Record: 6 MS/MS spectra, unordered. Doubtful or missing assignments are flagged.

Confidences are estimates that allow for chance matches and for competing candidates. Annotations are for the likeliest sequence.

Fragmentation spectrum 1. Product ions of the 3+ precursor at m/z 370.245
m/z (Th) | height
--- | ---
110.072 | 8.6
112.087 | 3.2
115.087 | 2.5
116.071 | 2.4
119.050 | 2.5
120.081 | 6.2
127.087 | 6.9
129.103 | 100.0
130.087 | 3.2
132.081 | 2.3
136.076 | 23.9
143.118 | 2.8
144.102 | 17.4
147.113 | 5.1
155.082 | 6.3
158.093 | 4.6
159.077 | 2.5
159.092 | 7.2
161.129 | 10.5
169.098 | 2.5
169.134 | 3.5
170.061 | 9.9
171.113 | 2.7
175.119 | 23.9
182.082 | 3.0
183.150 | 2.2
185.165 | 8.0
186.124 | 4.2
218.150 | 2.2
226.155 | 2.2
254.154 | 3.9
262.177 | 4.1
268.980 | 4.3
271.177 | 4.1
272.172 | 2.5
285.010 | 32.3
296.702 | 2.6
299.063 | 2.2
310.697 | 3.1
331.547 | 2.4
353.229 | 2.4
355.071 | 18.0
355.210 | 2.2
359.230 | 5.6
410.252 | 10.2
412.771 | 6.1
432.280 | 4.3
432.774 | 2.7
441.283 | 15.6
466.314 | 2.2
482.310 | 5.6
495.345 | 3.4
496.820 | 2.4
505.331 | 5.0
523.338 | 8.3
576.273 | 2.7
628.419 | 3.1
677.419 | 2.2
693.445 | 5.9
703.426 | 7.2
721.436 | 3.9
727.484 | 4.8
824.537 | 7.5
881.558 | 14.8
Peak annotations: no ion series assigned
Suggested sequence: unknown

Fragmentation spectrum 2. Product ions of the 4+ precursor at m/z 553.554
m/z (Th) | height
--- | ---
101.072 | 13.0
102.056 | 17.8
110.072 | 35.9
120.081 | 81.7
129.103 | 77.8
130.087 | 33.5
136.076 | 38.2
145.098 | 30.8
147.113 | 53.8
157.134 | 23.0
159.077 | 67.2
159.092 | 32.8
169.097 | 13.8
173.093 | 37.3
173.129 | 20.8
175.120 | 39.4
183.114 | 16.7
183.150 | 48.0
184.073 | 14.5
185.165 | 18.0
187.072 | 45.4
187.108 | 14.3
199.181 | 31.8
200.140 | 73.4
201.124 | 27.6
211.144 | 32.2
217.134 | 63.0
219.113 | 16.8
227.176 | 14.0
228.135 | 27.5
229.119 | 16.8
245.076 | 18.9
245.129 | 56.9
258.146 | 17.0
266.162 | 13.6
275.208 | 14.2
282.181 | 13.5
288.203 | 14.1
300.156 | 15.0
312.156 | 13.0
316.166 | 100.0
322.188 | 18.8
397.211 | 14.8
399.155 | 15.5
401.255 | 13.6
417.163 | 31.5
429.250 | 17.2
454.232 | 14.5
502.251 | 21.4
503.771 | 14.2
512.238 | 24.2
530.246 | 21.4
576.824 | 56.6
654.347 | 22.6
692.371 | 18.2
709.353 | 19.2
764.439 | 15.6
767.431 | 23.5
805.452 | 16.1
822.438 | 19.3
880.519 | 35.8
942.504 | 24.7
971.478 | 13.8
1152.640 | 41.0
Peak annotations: immonium E 102.056; immonium H 110.072; immonium F 120.081; y1-H2O 129.103; y1-NH3 130.087; a2 145.098; y1 147.113; b2 173.093; y2 275.208; internal ALP 282.181; internal LAD 300.156; internal PFA 316.166; internal PLAD 397.211; b4-H2O 399.155; b4 417.163; internal PFAL 429.250; a5 502.251; b5-H2O 512.238; b5 530.246; y10 2+ 576.824; y8 942.504; y10 1152.640
Suggested sequence: TAEDLVPFALPLADDKTHKK at M+2 (strong)
Residues whose order the peaks leave open: T1-A2, E3-D4, V6-L10, P11-L12, A13-H18

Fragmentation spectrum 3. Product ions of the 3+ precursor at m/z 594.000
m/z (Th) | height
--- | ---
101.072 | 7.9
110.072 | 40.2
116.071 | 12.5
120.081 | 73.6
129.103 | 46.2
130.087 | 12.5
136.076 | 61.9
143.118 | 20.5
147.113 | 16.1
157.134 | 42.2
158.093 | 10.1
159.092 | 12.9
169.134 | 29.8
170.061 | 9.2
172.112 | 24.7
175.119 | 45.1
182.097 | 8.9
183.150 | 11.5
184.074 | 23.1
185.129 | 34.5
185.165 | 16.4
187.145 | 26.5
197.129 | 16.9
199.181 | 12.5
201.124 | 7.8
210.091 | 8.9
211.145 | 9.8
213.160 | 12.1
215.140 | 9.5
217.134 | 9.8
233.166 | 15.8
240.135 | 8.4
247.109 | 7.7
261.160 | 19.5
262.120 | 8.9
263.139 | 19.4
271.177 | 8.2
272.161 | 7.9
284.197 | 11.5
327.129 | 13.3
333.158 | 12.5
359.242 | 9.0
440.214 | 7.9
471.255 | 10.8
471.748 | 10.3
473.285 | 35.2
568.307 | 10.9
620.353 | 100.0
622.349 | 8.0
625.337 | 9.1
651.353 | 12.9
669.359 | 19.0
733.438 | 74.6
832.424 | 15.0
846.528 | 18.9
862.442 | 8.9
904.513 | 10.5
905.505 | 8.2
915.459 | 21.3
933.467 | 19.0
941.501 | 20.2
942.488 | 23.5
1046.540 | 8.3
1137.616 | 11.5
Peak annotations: immonium F 120.081; immonium Y 136.076; internal AL-CO 157.134; y1-NH3 158.093; y1 175.119; internal AL 185.129; internal LT-CO 187.145; internal LT-H2O 197.129; internal LT 215.140; internal IF-CO 233.166; internal IF 261.160; internal FN 262.120; y2-NH3 271.177; internal PDN 327.129; internal FNA 333.158; y3 359.242; internal PDNL 440.214; y4 473.285; b5 568.307; y5 620.353; b6-H2O 651.353; b6 669.359; y6 733.438; b7 832.424; y7 846.528; b8-H2O 915.459; b8 933.467
Suggested sequence: KPDNLTYTIIFNALR at M+1 (very strong)
Residues whose order the peaks leave open: K1-L5, A13-L14

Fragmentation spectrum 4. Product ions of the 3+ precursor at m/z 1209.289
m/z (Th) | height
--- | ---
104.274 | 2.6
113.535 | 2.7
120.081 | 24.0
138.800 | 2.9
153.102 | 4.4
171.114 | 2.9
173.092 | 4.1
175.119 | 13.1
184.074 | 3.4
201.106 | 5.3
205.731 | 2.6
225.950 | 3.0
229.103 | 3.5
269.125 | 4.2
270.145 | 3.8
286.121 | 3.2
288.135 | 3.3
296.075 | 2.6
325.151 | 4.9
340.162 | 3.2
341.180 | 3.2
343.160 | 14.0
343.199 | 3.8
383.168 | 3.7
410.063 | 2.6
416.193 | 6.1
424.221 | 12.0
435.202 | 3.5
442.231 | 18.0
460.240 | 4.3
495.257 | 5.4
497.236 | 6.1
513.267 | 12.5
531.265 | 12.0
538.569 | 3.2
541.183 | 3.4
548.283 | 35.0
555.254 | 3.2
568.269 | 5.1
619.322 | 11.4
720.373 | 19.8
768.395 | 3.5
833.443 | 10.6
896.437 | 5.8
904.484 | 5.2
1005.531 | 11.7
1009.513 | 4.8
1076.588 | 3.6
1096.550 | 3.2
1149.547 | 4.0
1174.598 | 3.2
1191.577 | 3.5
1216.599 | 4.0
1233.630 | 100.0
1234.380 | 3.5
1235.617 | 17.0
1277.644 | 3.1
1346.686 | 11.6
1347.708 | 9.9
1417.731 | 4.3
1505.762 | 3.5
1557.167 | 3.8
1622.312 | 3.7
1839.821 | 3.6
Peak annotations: immonium F 120.081; internal VA 171.114; b2 173.092; y1 175.119; internal TAP 270.145; b4-H2O 343.160; internal ISAA 343.199; b5-H2O 442.231; b5 460.240; internal PDGNL 497.236; b6-H2O 513.267; y4-NH3 531.265; y4 548.283; y5 619.322; y6 720.373; y7 833.443; y8 904.484; y9 1005.531; b11-H2O 1009.513; y11-NH3 1216.599; y11 1233.630; y26-H2O 2+ 1346.686; y13 1417.731
Suggested sequence: ATSTVAPDGNLSIAQISAAGFFSAIPMTAITAPFER at M+2 (moderate); else ATSTVAPDGN(deam)LSIAQISAAGFFSAIPMTAITAPFER at M+1 (very weak)
Either deamidation, or the instrument picked a heavier isotope.

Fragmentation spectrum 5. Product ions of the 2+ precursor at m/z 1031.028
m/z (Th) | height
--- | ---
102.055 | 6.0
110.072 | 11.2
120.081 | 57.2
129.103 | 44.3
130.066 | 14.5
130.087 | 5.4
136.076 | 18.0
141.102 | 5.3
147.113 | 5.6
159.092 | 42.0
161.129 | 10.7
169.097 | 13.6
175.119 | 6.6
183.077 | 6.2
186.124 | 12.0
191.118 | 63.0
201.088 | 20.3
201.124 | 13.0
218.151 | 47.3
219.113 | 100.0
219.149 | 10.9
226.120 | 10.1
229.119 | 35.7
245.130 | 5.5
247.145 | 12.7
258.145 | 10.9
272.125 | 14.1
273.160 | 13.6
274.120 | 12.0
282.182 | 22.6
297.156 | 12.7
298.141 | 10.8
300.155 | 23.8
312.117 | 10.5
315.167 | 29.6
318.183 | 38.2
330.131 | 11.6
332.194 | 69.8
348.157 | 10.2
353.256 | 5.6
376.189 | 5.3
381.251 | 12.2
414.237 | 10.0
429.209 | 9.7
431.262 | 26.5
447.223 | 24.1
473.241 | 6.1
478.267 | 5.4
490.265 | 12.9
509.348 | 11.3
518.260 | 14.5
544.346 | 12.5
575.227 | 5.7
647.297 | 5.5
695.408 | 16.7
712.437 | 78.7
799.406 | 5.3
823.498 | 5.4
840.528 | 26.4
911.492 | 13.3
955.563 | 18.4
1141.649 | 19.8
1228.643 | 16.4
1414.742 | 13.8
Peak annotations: no ion series assigned
Suggested sequence: no peptide assigned

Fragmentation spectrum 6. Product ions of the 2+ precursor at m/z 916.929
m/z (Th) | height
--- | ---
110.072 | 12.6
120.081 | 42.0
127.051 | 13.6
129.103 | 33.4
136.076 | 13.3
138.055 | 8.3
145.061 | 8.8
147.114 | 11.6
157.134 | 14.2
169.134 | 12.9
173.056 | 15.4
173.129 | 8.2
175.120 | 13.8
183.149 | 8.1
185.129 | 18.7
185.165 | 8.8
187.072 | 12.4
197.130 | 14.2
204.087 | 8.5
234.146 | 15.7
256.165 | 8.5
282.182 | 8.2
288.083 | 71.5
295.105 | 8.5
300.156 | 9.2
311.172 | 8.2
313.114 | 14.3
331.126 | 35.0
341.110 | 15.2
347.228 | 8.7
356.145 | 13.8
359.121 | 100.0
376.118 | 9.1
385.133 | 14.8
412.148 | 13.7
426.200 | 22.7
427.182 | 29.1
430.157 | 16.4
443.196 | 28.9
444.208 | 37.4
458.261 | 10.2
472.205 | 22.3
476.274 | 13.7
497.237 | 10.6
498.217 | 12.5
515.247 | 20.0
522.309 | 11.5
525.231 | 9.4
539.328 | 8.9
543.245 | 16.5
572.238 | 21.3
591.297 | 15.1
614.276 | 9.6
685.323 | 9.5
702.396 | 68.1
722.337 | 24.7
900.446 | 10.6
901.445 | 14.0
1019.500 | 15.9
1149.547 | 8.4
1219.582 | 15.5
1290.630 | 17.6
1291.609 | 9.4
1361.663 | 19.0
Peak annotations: y1-H2O 129.103; a2 145.061; y1 147.114; internal AI-CO 157.134; internal PV-CO 169.134; b2 173.056; internal AI 185.129; internal DA 187.072; internal PV 197.130; y2 234.146; internal AIA 256.165; b3 288.083; internal DAI 300.156; a4 331.126; b4-H2O 341.110; y3 347.228; b4 359.121; internal MDE 376.118; internal PVMD 443.196; a5 444.208; y4-H2O 458.261; b5 472.205; y4 476.274; a6 515.247; b6-H2O 525.231; b6 543.245; internal PVMDE 572.238; y5 591.297; b7 614.276; b8 685.323; y6 722.337; y8-H2O 900.446; y8-NH3 901.445; y9 1019.500; y11 1219.582; y12 1290.630; y13 1361.663
Suggested sequence: N(deam)GDAIAAAETPVMDELSK (very strong)
Residues whose order the peaks leave open: N1-G2, T10-V12

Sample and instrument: The sample analysed here came from Neurospora crassa. Recorded for this sample: strain: FGSC 2489; genotype: wild type; medium: Vogel's salts, pre-grown on 2% sucrose; treatment: cellobiose; dose: 0.5%; time: 2 minute. The protein sample was treated with trypsin for digestion. MS/MS acquired on Q Exactive.